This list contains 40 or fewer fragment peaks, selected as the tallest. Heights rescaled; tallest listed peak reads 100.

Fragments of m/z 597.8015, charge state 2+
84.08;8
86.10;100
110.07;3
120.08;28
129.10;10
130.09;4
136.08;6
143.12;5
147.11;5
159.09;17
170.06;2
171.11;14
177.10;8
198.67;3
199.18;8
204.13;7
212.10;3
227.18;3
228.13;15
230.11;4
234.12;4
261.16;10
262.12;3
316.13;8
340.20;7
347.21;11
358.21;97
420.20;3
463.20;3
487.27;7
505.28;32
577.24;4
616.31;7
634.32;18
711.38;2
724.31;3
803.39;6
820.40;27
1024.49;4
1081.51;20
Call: IGGFWEFPGGK (confident, 99%)
Modified residues: none | Chemical formula: C59H79N13O14 | Precursor error: +1.3 ppm | Share of listed intensity explained: 85% | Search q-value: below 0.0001
Peak identities:
| m/z | ion |
|---|---|
| 86.10 | imm. L/I |
| 358.21 | y4 |
| 505.28 | y5 |
| 120.08 | imm. F |
| 820.40 | y7 |
| 1081.51 | y10 |
| 634.32 | y6 |
| 159.09 | imm. W |
| 228.13 | b3 |
| 171.11 | b2 |
| 261.16 | y3 |
| 129.10 | y1-H2O |
| 316.13 | int WE |
| 84.08 | imm. K-NH3 |
| 340.20 | y4-H2O |
| 204.13 | y2 |
| 616.31 | y6-H2O |
| 147.11 | y1 |
| 143.12 | a2 |
| 130.09 | y1-NH3 |
| 1024.49 | y9 |
| 463.20 | int FWE |
| 262.12 | int GGF |
| 212.10 | int PGG |

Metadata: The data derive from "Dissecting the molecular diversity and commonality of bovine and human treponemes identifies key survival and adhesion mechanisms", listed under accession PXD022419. Recorded for this sample: organism: Treponema phagedenis; material: cell pellet. The protein sample was treated with trypsin for digestion. The mass spectrometer used for acquisition was Q Exactive.